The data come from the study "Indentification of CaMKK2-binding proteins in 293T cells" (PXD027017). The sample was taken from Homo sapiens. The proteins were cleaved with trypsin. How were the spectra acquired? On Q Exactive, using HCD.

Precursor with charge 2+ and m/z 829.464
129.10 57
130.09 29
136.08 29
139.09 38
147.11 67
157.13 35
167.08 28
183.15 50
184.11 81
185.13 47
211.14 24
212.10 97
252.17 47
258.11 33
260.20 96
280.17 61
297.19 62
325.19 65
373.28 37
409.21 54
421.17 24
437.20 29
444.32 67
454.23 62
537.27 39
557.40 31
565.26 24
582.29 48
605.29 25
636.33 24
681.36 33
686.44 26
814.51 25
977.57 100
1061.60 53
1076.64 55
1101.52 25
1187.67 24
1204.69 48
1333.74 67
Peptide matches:
1) [Carbamidomethyl]-GPIEQVYQEIAILK | 0.70
Measured neutral mass: 1656.913 Da
Assignments: 129.10 -> y1-H2O, 130.09 -> y1-NH3, 136.08 -> imm. Y, 147.11 -> y1, 157.13 -> IA-CO internal, 183.15 -> PI-CO internal, 184.11 -> a2, 185.13 -> IA internal, 211.14 -> PI internal, 212.10 -> b2, 258.11 -> EQ internal, 260.20 -> y2, 297.19 -> a3, 325.19 -> b3, 373.28 -> y3, 421.17 -> YQE internal, 444.32 -> y4, 454.23 -> b4, 557.40 -> y5, 565.26 -> b5-NH3, 582.29 -> b5, 681.36 -> b6, 686.44 -> y6, 814.51 -> y7, 977.57 -> y8, 1076.64 -> y9, 1101.52 -> b9, 1187.67 -> y10-NH3, 1204.69 -> y10, 1333.74 -> y11